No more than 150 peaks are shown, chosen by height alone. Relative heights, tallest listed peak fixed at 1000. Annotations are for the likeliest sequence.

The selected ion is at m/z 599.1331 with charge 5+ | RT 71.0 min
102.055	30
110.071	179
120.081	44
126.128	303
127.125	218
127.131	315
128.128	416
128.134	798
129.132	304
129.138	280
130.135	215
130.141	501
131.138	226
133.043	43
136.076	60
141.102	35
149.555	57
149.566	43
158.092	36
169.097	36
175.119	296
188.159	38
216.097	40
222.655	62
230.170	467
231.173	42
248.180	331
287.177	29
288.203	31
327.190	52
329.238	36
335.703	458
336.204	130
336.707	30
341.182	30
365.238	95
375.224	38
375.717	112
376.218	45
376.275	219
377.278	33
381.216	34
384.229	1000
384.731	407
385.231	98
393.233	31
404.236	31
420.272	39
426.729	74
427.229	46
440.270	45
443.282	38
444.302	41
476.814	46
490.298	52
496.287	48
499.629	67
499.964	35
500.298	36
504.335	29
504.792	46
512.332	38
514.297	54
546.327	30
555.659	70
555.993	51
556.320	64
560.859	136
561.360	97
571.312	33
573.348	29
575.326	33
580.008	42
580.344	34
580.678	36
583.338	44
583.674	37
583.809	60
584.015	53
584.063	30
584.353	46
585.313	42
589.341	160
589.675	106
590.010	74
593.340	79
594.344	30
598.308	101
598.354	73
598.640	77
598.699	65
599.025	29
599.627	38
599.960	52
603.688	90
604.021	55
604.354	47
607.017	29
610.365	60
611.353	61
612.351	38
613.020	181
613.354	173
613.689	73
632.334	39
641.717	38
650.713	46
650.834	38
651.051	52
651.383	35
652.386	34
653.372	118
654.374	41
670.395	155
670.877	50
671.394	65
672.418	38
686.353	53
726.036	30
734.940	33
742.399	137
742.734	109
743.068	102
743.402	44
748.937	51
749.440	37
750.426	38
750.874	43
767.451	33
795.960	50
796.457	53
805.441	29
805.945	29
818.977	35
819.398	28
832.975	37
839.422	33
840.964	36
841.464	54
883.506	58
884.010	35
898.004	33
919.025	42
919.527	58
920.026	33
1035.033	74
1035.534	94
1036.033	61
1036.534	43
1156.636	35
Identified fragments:
175.119,y_1+
444.302,y_3+
222.655,y_3++
573.348,y_4+
287.177,y_4++
670.395,y_5+
335.703,y_5++
767.451,y_6+
384.229,y_6++
393.233,b_1+
440.270,b_3++
504.792,b_4++
748.937,b_6++
499.629,b_6+++
555.659,b_8+++
883.506,b_9++
589.341,b_9+++
919.025,b_10++
613.020,b_10+++
650.713,b_11+++
742.399,b_13+++
158.092,y_1-NH3+
556.320,y_4-NH3+
653.372,y_5-NH3+
327.190,y_5-NH3++
750.426,y_6-NH3+
375.224,y_6-H2O++
375.717,y_6-NH3++
365.238,a_1+
141.102,internal-PA-CO
169.097,internal-PA
341.182,internal-PATA
496.287,internal-PELR
593.340,internal-PPELR
102.055,imm E
133.043,imm C(cam)
136.076,imm Y
230.170,tag ion
126.128,reporter ion
127.125,reporter ion
127.131,reporter ion
128.128,reporter ion
128.134,reporter ion
129.132,reporter ion
129.138,reporter ion
130.135,reporter ion
130.141,reporter ion
131.138,reporter ion
231.173,tag ion M+1
336.204,y_5++ M+1
336.707,y_5++ M+2
376.218,y_6-NH3++ M+1
384.731,y_6++ M+1
385.231,y_6++ M+2
499.964,b_6+++ M+1
500.298,b_6+++ M+2
555.993,b_8+++ M+1
589.675,b_9+++ M+1
590.010,b_9+++ M+2
594.344,internal-PPELR M+1
613.354,b_10+++ M+1
613.689,b_10+++ M+2
651.051,b_11+++ M+1
651.383,b_11+++ M+2
654.374,y_5-NH3+ M+1
671.394,y_5+ M+1
742.734,b_13+++ M+1
743.068,b_13+++ M+2
743.402,b_13+++ M+3
749.440,b_6++ M+1
884.010,b_9++ M+1
919.527,b_10++ M+1
920.026,b_10++ M+2
Best match: (tmt)-YK(tmt)EEMK(tmt)PATAIC(cam)DPPELRR [99%]
Mods: a TMT 6/10/11-plex tag on the N-terminus, a TMT 6/10/11-plex tag on K2, a TMT 6/10/11-plex tag on K6 and carbamidomethylation on C12; Monoisotopic mass: 2990.6290 Da; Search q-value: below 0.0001

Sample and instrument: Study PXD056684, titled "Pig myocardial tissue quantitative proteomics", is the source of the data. Sample species: Sus scrofa domesticus. Digestion of the proteins employed trypsin. Spectra were acquired by HCD fragmentation; the instrument was Orbitrap Fusion.